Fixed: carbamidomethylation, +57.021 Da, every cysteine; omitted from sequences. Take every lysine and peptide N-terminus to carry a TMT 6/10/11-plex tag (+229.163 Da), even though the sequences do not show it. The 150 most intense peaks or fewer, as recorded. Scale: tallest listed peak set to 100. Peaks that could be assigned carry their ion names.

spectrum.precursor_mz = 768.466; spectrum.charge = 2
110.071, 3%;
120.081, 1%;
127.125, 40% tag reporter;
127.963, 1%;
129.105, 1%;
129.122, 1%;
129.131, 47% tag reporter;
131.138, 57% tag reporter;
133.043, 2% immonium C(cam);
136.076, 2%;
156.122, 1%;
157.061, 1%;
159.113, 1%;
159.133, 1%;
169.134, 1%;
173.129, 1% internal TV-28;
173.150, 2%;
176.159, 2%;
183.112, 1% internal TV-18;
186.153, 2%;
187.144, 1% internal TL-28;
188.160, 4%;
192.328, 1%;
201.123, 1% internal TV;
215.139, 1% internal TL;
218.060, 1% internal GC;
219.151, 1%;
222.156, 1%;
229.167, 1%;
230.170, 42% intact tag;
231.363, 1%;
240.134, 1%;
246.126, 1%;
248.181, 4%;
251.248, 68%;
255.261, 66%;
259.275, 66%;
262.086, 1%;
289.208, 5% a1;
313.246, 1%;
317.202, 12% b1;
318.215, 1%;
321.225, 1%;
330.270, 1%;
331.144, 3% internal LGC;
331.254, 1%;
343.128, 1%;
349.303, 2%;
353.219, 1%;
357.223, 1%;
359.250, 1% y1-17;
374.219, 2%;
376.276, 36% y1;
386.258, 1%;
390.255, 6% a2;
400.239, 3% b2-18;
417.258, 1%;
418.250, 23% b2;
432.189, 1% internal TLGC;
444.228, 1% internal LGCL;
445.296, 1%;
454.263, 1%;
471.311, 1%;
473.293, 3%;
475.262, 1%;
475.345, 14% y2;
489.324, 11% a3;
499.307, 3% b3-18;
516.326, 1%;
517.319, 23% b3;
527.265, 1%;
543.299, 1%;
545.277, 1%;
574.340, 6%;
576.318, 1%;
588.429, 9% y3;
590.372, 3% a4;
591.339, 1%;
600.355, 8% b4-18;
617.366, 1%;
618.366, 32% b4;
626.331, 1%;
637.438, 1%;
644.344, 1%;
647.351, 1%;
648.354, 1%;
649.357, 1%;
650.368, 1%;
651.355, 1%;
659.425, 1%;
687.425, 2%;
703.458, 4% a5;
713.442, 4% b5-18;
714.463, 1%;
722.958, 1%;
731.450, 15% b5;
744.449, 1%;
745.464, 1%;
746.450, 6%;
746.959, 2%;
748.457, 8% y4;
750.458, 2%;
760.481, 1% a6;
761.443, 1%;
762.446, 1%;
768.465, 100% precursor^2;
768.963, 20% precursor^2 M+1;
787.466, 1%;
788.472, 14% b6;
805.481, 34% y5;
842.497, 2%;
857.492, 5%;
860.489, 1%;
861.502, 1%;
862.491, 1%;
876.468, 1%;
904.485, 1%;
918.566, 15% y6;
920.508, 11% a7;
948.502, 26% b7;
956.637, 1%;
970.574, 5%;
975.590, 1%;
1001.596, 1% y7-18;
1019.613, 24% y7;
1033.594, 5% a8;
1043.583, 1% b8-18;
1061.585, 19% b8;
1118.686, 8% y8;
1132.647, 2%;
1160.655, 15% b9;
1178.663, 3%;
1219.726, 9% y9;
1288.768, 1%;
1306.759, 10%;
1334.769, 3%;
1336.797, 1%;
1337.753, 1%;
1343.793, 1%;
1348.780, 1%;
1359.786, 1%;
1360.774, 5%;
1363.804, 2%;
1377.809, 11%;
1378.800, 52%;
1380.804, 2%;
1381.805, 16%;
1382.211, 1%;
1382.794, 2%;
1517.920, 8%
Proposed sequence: STVTLGCLVK
Confidence: 99%
Modifications: only the fixed ones
Chemical formula: C62[13C]8H124N14[15N]2O19S
Monoisotopic mass: 1534.9158 Da
Measured neutral mass: 1534.917 Da
Cleavage: one end was not made by the enzyme
Stretches of unproven order: none

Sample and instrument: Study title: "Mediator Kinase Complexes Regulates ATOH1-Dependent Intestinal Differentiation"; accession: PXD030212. Organism(s): Mus musculus. The study asks how the Mediator kinases CDK8 and CDK19 control intestinal secretory cell differentiation. Mouse small intestinal organoids lacking both kinases were compared with wild-type organoids by phospho-proteomics, and Mediator and SWI/SNF interactors were identified by immunoprecipitation (MED1, MED12, ARID1A, IgG controls). The one deposited run is a TMT-multiplexed mix of conditions. Sample conditions: material: small intestinal organoids. Protease for the digest: trypsin. Mass spectrometer: Orbitrap Exploris 480.